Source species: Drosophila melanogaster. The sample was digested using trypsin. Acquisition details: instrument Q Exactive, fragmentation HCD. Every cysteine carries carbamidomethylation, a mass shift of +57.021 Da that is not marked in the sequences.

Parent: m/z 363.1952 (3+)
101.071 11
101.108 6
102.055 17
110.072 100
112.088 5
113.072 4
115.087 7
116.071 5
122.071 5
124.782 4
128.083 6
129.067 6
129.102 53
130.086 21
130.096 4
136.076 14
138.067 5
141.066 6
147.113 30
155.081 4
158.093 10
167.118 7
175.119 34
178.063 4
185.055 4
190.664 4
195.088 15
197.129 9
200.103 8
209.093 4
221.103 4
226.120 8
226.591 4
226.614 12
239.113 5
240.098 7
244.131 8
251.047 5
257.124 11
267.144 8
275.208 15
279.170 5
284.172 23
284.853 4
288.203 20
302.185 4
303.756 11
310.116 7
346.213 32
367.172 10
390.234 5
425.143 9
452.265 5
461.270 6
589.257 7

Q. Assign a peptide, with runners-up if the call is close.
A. {"QGAQIEADKK": 0.98}

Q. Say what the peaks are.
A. 101.071 -> a1, 101.108 -> imm K, 102.055 -> imm E, 129.102 -> y1-H2O, 130.086 -> y1-NH3, 147.113 -> y1, 158.093 -> a2, 239.113 -> b3-H2O, 240.098 -> b3-NH3, 257.124 -> b3, 275.208 -> y2, 367.172 -> b4-H2O, 390.234 -> y3, 461.270 -> y4

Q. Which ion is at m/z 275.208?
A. m/z 275.208: y2, the last 2 residues (KK), charge 1+.

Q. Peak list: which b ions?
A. b3.